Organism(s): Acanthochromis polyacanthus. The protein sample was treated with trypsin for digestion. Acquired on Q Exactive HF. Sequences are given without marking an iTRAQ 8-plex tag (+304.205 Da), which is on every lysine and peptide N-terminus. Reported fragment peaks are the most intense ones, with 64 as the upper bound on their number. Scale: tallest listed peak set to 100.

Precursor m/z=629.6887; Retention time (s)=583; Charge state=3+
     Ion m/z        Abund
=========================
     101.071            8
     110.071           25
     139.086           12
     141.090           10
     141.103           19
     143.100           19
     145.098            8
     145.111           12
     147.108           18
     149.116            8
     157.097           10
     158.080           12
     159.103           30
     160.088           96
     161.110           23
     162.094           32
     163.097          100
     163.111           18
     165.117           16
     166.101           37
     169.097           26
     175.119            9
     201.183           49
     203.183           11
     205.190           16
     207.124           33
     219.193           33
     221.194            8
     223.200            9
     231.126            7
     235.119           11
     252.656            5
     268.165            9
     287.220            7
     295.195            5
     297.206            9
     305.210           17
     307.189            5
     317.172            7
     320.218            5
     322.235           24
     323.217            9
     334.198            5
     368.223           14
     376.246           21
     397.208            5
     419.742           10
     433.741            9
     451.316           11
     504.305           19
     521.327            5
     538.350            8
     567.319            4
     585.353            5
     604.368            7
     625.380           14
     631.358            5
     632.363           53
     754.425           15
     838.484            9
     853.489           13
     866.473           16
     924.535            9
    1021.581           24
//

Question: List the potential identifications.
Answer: AQQPHPAVESSK (confident)

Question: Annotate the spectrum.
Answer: immonium Q 101.071, immonium H 110.071, int(PAV) 268.165, tag ion 305.210, b1 376.246, int(PAVE) 397.208, b5++ 433.741, y1 451.316, b2 504.305, y2-NH3 521.327, y2 538.350, b8++ 567.319, a3 604.368, y3 625.380, b3 632.363, y4 754.425, a5 838.484, y5 853.489, b5 866.473, y6 924.535, y7 1021.581

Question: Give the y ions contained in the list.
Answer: y1, y2, y3, y4, y5, y6 and y7.

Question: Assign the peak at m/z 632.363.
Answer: m/z 632.363 is identified as b3, representing the first 3 residues (AQQ), charge 1+.

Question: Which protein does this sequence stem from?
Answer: G protein-coupled receptor 158a (A0A3Q1HK15), residues 1115 to 1126 (not unique: other genes encoding it, 1).

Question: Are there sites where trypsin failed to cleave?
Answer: No site was missed.